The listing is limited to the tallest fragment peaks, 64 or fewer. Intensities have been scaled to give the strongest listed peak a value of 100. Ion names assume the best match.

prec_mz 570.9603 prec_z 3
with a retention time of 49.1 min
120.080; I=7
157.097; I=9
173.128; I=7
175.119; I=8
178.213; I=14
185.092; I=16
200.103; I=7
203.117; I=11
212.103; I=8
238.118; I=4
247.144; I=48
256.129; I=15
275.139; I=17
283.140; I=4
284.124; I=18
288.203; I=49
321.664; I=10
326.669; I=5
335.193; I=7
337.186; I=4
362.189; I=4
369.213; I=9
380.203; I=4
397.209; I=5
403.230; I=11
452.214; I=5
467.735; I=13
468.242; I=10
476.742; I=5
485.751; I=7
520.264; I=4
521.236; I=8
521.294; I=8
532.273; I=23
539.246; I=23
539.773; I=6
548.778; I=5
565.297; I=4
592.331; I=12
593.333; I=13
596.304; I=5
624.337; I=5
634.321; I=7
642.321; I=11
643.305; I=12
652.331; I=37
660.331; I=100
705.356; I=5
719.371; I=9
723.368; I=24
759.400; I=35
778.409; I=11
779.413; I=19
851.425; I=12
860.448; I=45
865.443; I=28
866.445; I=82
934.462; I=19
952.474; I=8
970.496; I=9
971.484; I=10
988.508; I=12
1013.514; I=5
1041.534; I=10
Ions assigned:
175.119  y1 +R
288.203  y2 +L
403.230  y3 +D
532.273  y4 +E
660.331  y5 +Q
759.400  y6 +V
380.203  y6 2+
860.448  y7 +T
988.508  y8 +Q
185.092  b2 +SP
256.129  b3 +A
539.246  b6 +PAD
652.331  b7 +I
723.368  b8 +A
851.425  b9 +Q
952.474  b10 +T
642.321  y5-H2O
643.305  y5-NH3
321.664  y5-H2O 2+
970.496  y8-H2O
971.484  y8-NH3
485.751  y8-H2O 2+
1041.534  y9-H2O
719.371  y13-H2O 2+
238.118  b3-H2O
521.236  b6-H2O
634.321  b7-H2O
705.356  b8-H2O
934.462  b10-H2O
157.097  a2
624.337  a7
200.103  AQ internal
284.124  PAD internal
337.186  PAPA internal
397.209  PADI internal
452.214  PAPAD internal
468.242  PADIA internal
565.297  PAPADI internal
596.304  PADIAQ internal
Rank 1: SPAPADIAQTVQEDLR [99%]
Theoretical neutral mass: 1709.8584 Da
Cleavages seen: 12 of 15
Protein: Ras GTPase-activating protein-binding protein 1 (G3BP1, Q13283)
Position in protein: 232-247
Species: Homo sapiens
Cleavage: one end was not made by the enzyme

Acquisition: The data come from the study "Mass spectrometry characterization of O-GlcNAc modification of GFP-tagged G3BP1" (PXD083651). The study covers Homo sapiens and Rattus norvegicus. Recorded for this sample: strain: H9c2; material: cardiomyoblast cells, GFP-Trap eluate gel band; genotype: overexpression of human EGFP-G3BP1 (adenovirus); dose: MOI 50; time: 24 h after transduction; medium: DMEM with 10% fetal bovine serum; extract: GFP-Trap pull-down, in-gel trypsin digest; fraction: gel bands a-b (~79 kDa doublet). The digesting enzyme was trypsin. The instrument in this experiment was Orbitrap Fusion Lumos; ions were fragmented by HCD.